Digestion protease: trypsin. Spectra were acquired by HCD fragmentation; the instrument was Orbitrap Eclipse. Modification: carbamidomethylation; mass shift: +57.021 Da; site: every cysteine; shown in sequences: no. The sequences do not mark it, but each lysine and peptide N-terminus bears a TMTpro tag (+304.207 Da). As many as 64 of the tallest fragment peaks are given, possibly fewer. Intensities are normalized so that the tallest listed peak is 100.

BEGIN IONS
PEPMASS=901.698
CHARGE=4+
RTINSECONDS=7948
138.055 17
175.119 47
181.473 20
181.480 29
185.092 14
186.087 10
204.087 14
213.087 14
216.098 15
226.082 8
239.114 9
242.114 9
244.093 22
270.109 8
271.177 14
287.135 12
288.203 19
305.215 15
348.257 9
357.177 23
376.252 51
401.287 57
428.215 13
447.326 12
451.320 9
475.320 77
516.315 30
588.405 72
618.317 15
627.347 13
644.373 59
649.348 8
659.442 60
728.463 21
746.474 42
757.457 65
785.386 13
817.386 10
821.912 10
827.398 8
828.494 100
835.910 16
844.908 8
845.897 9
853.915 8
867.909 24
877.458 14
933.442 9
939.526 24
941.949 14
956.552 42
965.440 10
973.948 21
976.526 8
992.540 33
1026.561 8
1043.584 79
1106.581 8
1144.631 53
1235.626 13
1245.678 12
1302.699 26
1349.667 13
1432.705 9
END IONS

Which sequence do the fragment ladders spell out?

Taking the precursor at m/z 901.698 with its charge of 4+, we get a neutral mass of 3602.763 Da.

y ladder as read from the C-terminus, with water plus a proton (19.018) as the base:
y1 175.119: +156.101 = R
y2 288.203: +113.084 = L/I
y3 401.287: +113.084 = L/I
y4 516.315: +115.028 = D
y5 644.373: +128.058 = Q
y6 757.457: +113.084 = L/I
y7 828.494: +71.037 = A
y8 956.552: +128.058 = Q
y9 1043.584: +87.032 = S
y10 1144.631: +101.047 = T
y11 1245.678: +101.047 = T
y12 1302.699: +57.021 = G
Subtracting the last y ion from MH+: 2301.07 = an unresolved gap

b ladder, read from the N-terminal end, beginning with a proton (1.007):
b1 376.252: +375.245 = A with the terminal +304.21
b2 475.320: +99.068 = V
b3 588.405: +113.085 = L/I
b4 659.442: +71.037 = A
b5 746.474: +87.032 = S
b7 992.540: +246.066 = tentatively D + M, order unknown
b8 1106.581: +114.041 = N
b9 1235.626: +129.045 = E
b10 1349.667: +114.041 = N

The complement of y 1302.699 lies 952.41 from b 1349.667: an unresolved gap

Reading, N- to C-terminus: AVLAS<gap 246.066>NEN<gap 952.41>GTTSQALQDLLR (unresolved stretches are given as masses). L = Leu or Ile.

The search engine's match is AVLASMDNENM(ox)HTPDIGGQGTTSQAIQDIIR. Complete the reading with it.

The gap of 246.066 is MD, calculated 246.067.
The gap of 952.41 is M(ox)HTPDIGGQ, calculated 952.407.
The peptide's calculated mass is 3602.763 Da.

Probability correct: 0.99
Fragment assignments: 175.119 y1 | 185.092 internal PD-CO | 186.087 internal GQ | 213.087 internal PD | 216.098 internal SQ | 226.082 internal NE-H2O | 239.114 internal HT | 244.093 internal NE | 271.177 y2-NH3 | 287.135 internal QGT | 288.203 y2 | 305.215 cleaved tag | 348.257 a1 | 357.177 internal IQD | 376.252 b1 | 401.287 y3 | 428.215 internal AIQD | 447.326 a2 | 475.320 b2 | 516.315 y4 | 588.405 b3 | 627.347 y5-NH3 | 644.373 y5 | 659.442 b4 | 728.463 b5-H2O | 746.474 b5 | 757.457 y6 | 817.386 b12++ | 828.494 y7 | 867.909 b13++ | 939.526 y8-NH3 | 956.552 y8 | 965.440 b15-NH3++ | 973.948 b15++ | 992.540 b7 | 1026.561 y9-NH3 | 1043.584 y9 | 1106.581 b8 | 1144.631 y10 | 1235.626 b9 | 1245.678 y11 | 1302.699 y12 | 1349.667 b10 | 1432.705 b11-CH4SO